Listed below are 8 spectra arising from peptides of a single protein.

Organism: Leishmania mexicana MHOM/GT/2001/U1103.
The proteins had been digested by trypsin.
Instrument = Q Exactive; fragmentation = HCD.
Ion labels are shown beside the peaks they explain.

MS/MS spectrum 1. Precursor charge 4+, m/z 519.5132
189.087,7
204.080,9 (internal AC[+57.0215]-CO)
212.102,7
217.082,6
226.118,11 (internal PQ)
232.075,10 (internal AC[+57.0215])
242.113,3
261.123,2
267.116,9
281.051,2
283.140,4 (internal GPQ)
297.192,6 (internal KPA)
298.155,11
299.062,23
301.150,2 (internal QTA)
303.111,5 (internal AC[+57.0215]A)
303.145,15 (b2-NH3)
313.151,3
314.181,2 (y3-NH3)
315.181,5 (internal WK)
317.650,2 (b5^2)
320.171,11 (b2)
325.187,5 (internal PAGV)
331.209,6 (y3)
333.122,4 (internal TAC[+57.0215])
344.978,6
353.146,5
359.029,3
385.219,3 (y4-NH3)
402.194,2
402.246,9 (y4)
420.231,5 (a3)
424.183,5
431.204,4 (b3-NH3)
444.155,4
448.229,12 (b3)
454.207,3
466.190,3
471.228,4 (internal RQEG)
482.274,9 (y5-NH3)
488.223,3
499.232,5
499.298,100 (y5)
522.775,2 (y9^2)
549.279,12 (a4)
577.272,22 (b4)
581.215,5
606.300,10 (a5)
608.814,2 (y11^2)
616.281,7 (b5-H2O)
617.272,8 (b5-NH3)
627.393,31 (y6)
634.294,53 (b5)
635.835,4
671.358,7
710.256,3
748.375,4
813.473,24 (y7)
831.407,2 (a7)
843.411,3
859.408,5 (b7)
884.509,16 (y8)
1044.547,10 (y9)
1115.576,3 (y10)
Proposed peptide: YRQEGPQTAC[+57.0215]AWKPAGVR - 99%

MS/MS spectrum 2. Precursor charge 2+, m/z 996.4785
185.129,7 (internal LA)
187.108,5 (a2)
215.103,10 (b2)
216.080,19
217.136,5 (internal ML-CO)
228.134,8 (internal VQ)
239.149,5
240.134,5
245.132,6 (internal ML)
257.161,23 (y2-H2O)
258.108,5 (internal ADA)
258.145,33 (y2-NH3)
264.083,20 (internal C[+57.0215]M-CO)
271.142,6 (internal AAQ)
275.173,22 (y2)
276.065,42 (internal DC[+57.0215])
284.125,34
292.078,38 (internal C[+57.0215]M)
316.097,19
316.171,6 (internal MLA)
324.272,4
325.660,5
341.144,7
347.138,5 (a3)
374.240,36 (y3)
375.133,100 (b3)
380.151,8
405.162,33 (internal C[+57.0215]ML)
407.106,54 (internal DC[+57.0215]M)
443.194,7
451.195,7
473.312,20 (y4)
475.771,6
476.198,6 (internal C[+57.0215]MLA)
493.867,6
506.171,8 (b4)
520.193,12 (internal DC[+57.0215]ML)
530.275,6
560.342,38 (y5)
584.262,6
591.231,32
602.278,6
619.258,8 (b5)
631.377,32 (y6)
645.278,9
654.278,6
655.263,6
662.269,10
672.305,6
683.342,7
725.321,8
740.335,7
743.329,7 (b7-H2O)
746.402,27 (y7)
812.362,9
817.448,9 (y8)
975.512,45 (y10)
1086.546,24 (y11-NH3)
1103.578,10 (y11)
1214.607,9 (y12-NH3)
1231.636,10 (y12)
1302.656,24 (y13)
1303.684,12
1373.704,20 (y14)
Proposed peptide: VDC[+57.0215]MLAAQQGTADASVVQK - 99%

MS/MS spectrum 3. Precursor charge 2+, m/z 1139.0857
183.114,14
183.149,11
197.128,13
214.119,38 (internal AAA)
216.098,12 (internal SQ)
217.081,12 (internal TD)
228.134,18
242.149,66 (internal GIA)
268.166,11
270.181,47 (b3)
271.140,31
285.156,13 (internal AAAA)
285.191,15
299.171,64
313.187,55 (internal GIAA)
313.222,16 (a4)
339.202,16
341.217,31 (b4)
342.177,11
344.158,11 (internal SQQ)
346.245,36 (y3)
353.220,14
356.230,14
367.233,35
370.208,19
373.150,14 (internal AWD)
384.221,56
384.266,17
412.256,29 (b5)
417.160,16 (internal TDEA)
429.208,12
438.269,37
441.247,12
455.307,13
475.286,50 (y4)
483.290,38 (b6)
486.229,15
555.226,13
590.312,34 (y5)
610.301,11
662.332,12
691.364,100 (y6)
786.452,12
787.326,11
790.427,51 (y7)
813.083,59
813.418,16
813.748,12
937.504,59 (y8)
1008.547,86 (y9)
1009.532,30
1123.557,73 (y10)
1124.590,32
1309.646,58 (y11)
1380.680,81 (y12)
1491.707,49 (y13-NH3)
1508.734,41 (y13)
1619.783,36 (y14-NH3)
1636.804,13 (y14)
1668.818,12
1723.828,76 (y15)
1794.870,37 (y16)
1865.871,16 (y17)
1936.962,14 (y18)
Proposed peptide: VGIAAAASQQAWDAFVTDEAKK - 99%

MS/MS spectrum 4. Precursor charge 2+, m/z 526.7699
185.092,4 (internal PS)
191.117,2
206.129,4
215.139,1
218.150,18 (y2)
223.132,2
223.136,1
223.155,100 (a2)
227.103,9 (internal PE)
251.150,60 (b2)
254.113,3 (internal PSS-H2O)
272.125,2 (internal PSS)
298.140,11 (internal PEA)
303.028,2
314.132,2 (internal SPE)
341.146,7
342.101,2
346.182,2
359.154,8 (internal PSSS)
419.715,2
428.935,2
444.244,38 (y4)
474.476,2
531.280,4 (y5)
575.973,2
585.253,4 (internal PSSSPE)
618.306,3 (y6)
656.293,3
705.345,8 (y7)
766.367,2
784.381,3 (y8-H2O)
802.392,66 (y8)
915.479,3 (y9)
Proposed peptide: HLPSSSPEAK - 90%

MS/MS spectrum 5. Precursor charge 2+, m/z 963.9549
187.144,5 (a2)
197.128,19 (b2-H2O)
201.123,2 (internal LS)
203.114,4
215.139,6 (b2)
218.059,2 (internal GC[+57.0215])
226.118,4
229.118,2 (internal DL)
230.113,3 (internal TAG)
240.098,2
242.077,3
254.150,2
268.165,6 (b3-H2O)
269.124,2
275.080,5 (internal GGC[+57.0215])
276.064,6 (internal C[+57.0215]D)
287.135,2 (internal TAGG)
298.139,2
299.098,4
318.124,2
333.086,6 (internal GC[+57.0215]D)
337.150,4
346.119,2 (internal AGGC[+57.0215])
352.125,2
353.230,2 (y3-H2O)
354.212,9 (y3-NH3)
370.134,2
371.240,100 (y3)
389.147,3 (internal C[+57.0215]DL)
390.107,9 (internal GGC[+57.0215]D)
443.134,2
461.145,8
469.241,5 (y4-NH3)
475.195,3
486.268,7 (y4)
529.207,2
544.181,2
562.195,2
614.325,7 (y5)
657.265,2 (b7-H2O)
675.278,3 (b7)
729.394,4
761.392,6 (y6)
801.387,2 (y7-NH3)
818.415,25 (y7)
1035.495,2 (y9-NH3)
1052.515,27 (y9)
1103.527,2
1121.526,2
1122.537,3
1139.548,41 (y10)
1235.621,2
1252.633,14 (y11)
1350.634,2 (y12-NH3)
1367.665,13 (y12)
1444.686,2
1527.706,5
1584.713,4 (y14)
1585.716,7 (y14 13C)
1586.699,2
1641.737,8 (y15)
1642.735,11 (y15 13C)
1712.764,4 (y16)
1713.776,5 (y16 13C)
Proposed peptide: LTAGGC[+57.0215]DLSSFGFQDPVR - 99%

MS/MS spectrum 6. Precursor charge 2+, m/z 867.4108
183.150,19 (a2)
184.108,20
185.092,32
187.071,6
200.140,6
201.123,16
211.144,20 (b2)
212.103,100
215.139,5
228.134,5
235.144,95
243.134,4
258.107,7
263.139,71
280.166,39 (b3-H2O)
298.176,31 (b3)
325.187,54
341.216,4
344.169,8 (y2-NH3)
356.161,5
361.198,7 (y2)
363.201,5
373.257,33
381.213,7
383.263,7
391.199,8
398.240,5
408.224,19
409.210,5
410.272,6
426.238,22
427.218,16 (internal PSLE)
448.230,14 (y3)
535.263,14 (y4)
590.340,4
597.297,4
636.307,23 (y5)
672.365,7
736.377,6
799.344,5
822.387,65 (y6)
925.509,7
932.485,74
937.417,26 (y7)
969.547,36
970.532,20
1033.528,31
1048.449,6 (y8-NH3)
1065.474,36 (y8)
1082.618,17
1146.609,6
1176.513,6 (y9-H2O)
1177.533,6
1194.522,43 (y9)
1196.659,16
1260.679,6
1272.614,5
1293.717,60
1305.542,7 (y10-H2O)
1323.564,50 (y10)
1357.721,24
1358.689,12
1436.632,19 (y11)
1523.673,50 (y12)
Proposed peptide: LPSLEEQDWTSSWR - 99%
Likely interfering peptide: YVLPNLTPVM[+15.9949]TDVVR (2+, m/z 866.97): b2 263.139, y3 373.257, y8 932.485, y9 1033.528, y12 1357.721

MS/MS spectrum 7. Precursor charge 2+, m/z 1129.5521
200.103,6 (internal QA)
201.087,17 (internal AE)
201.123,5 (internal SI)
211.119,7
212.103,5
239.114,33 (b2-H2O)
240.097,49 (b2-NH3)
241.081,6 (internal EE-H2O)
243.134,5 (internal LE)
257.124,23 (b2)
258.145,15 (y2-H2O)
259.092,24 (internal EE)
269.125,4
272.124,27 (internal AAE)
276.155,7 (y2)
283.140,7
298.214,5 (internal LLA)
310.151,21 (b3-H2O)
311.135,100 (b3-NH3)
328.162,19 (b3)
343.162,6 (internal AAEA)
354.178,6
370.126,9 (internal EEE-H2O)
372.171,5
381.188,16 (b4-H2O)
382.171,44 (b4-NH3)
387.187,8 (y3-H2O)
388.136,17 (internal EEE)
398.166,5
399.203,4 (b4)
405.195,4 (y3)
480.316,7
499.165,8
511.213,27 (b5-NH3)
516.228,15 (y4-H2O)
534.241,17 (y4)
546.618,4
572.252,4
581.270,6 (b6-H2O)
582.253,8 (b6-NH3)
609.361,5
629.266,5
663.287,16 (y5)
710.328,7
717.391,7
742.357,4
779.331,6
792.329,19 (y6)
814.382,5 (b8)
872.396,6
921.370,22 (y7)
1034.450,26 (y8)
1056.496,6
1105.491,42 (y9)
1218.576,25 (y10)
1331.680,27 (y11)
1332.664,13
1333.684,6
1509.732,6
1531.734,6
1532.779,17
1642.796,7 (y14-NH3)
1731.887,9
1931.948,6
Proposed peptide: QQAAEAQSILLALEEEEEEK - 99%

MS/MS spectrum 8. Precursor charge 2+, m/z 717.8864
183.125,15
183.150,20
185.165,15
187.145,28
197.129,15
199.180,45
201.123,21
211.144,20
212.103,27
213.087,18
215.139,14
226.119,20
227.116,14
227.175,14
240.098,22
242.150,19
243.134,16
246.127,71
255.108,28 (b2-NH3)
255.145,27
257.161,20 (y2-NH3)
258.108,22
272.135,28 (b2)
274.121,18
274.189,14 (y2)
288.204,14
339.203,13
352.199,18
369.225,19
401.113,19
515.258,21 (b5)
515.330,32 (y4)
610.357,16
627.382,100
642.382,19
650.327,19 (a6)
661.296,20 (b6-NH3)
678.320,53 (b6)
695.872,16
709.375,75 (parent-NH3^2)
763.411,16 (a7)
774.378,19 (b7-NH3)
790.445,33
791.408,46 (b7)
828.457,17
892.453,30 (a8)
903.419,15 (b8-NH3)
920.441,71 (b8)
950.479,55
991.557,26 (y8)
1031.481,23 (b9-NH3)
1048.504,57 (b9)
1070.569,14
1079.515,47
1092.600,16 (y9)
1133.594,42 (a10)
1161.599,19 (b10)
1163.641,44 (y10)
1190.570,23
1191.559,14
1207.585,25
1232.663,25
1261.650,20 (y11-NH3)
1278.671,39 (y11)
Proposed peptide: RDATAYLEQLVR - 99%

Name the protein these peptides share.
Cilia- and flagella-associated protein 206 (LMXM_36_6030, E9AU38).